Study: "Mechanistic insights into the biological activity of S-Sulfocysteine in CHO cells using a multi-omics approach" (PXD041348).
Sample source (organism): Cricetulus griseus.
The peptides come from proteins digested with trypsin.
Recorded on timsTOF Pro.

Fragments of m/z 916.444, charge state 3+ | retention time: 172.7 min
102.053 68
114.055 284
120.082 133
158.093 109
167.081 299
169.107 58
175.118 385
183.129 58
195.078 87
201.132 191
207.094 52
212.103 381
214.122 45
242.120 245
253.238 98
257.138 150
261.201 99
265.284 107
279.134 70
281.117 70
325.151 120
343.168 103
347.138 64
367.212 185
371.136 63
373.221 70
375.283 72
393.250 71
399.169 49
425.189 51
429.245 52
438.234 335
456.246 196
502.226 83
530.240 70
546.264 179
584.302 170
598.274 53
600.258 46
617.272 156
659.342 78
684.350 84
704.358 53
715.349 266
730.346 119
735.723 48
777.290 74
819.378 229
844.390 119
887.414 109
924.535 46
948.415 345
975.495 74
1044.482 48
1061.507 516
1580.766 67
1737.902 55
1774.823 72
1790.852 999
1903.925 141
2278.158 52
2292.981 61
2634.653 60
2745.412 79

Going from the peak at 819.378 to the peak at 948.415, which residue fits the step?
The match is glutamate (E): gap 129.037, residue mass 129.043.

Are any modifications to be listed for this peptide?
Yes, specifically acetylation on the N-terminus and carbamidomethylation on C18.

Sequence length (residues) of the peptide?
The peptide is 23 residues long.

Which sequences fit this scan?
1. (+42.01)-AQTLQMEIPNFGNSILEC(+57.02)LNEQR, 99%

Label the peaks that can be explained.
y15 1790.852
y8 1061.507
y1 175.118
internal PN 212.103
y7 948.415
b4-H2O 438.234
b1 114.055
b6 715.349
y6 819.378
b4 456.246
y4 546.264
b5 584.302
internal PNFGNS 617.272
y16 1903.925
immonium F 120.082
b3-H2O 325.151
b7 844.390
y15-NH3++ 887.414
y1-NH3 158.093
b3 343.168
y5 659.342
internal PNFGN 530.240
y8-NH3 1044.482
a2 214.122

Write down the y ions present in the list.
y1, y4, y5, y6, y7, y8, y15 and y16.

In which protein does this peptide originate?
Nucleus accumbens-associated protein 1 isoform X1 (Nacc1, A0A9J7FP82), residues 43 to 65; number of other genes with the same peptide: 1.

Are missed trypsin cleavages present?
None present.